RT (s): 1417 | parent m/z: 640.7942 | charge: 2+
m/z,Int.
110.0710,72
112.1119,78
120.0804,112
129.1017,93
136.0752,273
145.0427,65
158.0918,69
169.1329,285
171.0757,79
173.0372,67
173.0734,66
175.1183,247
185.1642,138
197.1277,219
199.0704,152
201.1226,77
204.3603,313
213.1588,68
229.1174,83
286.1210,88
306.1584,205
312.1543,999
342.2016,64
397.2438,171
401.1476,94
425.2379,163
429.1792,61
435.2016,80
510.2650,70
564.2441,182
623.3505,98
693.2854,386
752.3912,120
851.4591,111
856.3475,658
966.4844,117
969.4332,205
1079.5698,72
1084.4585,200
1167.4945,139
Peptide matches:
#1 [Delta:H(2)C(2)]-LGDLYEEEMR (prob. 0.75)
Observed mass: 1279.574 Da
Assigned peaks: a1 (112.1119); Y immonium (136.0752); y1-NH3 (158.0918); a2 (169.1329); y1 (175.1183); b2 (197.1277); int DL-CO (201.1226); int DL (229.1174); y2 (306.1584); b3 (312.1543); a4 (397.2438); b4 (425.2379); y3 (435.2016); y4 (564.2441); y5 (693.2854); y6 (856.3475); y7 (969.4332); y8 (1084.4585)

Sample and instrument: Origin (species): Mus musculus. Sample details: genotype: wild type; treatment: anti-MCCA antibody pull-down. Proteins were proteolysed with trypsin. Acquisition details: instrument Q Exactive, fragmentation HCD.